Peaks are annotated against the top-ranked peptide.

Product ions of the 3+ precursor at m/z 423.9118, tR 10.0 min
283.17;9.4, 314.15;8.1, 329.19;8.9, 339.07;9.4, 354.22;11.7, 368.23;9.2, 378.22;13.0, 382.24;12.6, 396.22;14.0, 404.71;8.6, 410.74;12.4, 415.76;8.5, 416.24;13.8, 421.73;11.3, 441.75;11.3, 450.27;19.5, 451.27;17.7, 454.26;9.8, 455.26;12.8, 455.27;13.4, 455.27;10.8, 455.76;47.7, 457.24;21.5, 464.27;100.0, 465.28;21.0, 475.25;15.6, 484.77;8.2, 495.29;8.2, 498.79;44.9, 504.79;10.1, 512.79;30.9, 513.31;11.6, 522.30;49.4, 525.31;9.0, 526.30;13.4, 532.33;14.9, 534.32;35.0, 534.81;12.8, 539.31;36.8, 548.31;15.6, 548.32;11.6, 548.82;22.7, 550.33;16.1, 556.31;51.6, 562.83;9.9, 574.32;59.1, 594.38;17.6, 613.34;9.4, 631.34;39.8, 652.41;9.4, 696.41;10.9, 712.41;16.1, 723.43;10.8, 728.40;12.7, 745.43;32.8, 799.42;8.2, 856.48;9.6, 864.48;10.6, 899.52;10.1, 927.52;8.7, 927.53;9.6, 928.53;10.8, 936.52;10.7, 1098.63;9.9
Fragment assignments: y(8) at 696.41 | b(5) at 475.25 | b(6) +V at 574.32 | b(7) +G at 631.34 | b(8) +P at 728.40 | b(9) +K at 856.48 | b(10) +A at 927.53 | b(10)++ at 464.27 | b(11)++ +P at 512.79 | b(12)++ +A at 548.31 | y(6)-NH3 at 525.31 | b(5)-H2O at 457.24 | b(6)-H2O at 556.31 | b(7)-H2O at 613.34 | b(10)-H2O++ at 455.26 | b(10)-NH3++ at 455.76 | b(12)-H2O++ at 539.31 | internal GPKA at 354.22 | internal KAPA at 368.23 | internal VGPK at 382.24 | internal PKAPA at 465.28 | b(10) 13C at 928.53
Plausible peptides:
1. KSSATVGPKAPAVG [secure, 99%]
Mods: none; Monoisotopic mass: 1268.7089 Da; Precursor mass error: +3.7 ppm; Bonds covered: 8 of 13; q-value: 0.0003; From protein: Histone H2AX (H2ax, P27661); Residues: 120-133; Taxon: Mus musculus; Order taken from the database: K1-T5, V13-G14

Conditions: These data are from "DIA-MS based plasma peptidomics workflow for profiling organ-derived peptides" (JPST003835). The material is from Mus musculus. Recorded for this sample: material: kidney; extract: endogenous peptide extract. No protease step here; the peptides were measured undigested. Acquisition was done on timsTOF HT.